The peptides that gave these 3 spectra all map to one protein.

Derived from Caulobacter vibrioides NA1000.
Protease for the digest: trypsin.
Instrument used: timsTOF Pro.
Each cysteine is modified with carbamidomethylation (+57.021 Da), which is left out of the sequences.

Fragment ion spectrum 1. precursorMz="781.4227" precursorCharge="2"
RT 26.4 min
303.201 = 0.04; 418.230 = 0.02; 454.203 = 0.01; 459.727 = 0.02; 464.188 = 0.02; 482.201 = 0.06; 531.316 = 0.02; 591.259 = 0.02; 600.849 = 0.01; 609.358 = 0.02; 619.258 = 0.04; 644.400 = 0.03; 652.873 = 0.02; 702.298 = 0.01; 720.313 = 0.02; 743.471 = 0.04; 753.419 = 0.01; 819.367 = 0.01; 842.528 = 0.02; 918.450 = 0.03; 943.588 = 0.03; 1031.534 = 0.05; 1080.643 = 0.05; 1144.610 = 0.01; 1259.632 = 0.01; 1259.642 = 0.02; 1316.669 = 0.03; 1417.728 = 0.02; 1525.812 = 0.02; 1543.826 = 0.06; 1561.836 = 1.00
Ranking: {"GAESHHTVVLIDGVK": "near certain"}
Peak identities: 303.201 is y(3); 418.230 is y(4); 454.203 is a(5); 459.727 is b(9)++; 464.188 is b(5)-H2O; 482.201 is b(5); 531.316 is y(5); 600.849 is y(11)-NH3++; 609.358 is y(11)++; 619.258 is b(6); 644.400 is y(6); 652.873 is y(12)++; 702.298 is b(7)-H2O; 720.313 is b(7); 743.471 is y(7); 819.367 is b(8); 842.528 is y(8); 918.450 is b(9); 943.588 is y(9); 1031.534 is b(10); 1080.643 is y(10); 1144.610 is b(11); 1259.642 is b(12); 1316.669 is b(13); 1561.836 is prec

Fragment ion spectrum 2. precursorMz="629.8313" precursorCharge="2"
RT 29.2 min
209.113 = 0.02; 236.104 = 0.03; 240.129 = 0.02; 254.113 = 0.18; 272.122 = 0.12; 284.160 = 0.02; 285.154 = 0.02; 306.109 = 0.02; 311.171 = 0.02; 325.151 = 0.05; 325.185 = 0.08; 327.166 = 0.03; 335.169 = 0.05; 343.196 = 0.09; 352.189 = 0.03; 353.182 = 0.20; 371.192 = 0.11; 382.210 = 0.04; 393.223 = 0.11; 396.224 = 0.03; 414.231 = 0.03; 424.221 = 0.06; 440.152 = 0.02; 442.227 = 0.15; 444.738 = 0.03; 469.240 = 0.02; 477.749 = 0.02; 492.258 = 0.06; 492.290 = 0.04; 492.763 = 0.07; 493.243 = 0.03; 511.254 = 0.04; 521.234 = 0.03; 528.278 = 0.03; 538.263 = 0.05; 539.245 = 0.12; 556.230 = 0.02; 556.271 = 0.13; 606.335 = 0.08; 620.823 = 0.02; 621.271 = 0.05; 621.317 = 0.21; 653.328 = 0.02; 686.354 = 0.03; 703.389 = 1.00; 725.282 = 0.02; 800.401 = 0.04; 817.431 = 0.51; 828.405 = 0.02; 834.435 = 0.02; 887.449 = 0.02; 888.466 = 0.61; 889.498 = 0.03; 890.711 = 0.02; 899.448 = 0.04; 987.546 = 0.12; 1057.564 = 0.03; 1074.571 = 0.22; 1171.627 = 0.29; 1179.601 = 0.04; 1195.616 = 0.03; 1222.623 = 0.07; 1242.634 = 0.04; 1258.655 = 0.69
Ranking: {"SPSVANPNVAFR": "near certain"}
Peak identities: 254.113 is b(3)-H2O; 272.122 is b(3); 284.160 is PSV internal; 285.154 is VAN internal; 311.171 is PNV internal; 343.196 is a(4); 353.182 is b(4)-H2O; 371.192 is b(4); 382.210 is VANP internal; 393.223 is y(3); 414.231 is a(5); 424.221 is b(5)-H2O; 442.227 is b(5); 444.738 is y(8)++; 469.240 is PSVAN internal; 492.290 is y(4); 528.278 is a(6); 538.263 is b(6)-H2O; 539.245 is b(6)-NH3; 556.271 is b(6); 606.335 is y(5); 620.823 is prec-H2O++; 621.317 is prec-NH3++; 653.328 is b(7); 686.354 is y(6)-NH3; 703.389 is y(6); 800.401 is y(7)-NH3; 817.431 is y(7); 888.466 is y(8); 987.546 is y(9); 1074.571 is y(10); 1171.627 is y(11); 1258.655 is prec

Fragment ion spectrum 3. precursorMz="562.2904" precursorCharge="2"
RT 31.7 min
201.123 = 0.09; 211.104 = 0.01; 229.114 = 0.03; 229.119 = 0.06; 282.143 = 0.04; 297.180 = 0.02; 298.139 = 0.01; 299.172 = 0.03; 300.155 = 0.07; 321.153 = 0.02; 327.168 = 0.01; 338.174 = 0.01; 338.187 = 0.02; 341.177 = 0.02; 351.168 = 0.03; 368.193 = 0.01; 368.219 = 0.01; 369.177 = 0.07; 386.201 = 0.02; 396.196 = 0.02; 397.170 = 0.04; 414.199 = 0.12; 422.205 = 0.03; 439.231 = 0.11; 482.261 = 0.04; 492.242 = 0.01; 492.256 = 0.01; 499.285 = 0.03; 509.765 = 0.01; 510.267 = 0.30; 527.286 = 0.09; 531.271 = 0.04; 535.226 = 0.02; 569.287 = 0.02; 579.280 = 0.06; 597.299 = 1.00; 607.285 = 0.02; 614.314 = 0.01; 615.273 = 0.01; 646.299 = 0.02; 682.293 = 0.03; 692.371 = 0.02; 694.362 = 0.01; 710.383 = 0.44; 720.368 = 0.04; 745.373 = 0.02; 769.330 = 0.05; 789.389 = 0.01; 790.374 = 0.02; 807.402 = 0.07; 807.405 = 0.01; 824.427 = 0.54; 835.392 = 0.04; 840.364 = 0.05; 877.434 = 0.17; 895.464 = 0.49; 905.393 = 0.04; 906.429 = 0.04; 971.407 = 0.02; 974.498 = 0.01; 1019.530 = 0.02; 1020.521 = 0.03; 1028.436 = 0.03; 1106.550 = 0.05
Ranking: {"DLANLSATYR": "near certain"}
Peak identities: 201.123 is a(2); 229.119 is b(2); 282.143 is b(3)-H2O; 299.172 is LAN internal; 300.155 is b(3); 321.153 is y(2)-NH3; 338.187 is y(2); 386.201 is a(4); 397.170 is b(4)-NH3; 414.199 is b(4); 422.205 is y(3)-NH3; 439.231 is y(3); 492.256 is y(4)-H2O; 499.285 is a(5); 510.267 is y(4); 527.286 is b(5); 597.299 is y(5); 614.314 is b(6); 692.371 is y(6)-H2O; 710.383 is y(6); 807.402 is y(7)-NH3; 824.427 is y(7); 895.464 is y(8)

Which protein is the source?
Vitamin B12 receptor (CCNA_01826, A0A0H3C7I0).

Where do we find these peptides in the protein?
GAESHHTVVLIDGVK (106-120), SPSVANPNVAFR (356-367), DLANLSATYR (561-570).

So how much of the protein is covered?
Coverage 6% (37/650 residues).